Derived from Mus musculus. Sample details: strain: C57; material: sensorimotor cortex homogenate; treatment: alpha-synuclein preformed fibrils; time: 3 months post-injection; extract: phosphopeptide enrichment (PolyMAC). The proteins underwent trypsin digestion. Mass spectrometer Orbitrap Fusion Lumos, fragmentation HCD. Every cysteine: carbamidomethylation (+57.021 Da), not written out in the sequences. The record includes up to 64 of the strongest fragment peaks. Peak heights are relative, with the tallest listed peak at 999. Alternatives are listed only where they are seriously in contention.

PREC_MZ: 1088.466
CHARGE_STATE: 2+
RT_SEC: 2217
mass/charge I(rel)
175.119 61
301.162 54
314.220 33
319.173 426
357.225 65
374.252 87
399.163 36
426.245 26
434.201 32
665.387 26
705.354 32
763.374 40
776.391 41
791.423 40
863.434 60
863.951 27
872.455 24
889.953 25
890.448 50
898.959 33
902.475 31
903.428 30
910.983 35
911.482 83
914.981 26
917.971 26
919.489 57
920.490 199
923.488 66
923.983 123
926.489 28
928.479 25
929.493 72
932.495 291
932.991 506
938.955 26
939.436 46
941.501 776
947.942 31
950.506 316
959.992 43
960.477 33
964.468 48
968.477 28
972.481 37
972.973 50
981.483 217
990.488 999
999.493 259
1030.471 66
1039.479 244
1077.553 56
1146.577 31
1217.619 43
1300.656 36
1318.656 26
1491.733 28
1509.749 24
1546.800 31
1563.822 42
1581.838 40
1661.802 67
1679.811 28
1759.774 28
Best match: no confident match